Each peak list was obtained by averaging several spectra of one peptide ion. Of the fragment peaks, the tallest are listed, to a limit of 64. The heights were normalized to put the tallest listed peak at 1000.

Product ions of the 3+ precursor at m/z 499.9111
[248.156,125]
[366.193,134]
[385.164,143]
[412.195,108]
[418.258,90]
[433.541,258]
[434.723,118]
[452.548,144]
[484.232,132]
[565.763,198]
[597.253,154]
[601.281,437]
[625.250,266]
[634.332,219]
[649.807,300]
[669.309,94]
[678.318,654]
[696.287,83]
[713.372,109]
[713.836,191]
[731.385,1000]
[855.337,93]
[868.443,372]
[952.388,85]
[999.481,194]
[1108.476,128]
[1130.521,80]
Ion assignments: 248.156 y2 +TK, 418.258 y4 +AV, 634.332 y6 +SE, 731.385 y7 +P, 366.193 y7^2, 868.443 y8 +H, 434.723 y8^2, 999.481 y9 +M, 1130.521 y10 +M, 565.763 y10^2, 601.281 y11^2 +A, 649.807 y12^2 +P, 433.541 y12^3, 678.318 y13^2 +G, 452.548 y13^3, 713.836 y14^2 +A, 713.372 y7-H2O, 669.309 y13-H2O^2, 385.164 int. PSEA, 484.232 int. PSEAV
Plausible peptides: {"AAGPAMMHPSEAVTK": 0.99}
Formula: C63H104N18O20S2
Share of listed intensity explained: 84%
Bonds covered: 11 of 14
Order taken from the database: S10-E11, A12-V13, T14-K15

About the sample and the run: The biological source of the sample is Zea mays. Peptide fragmentation: CID.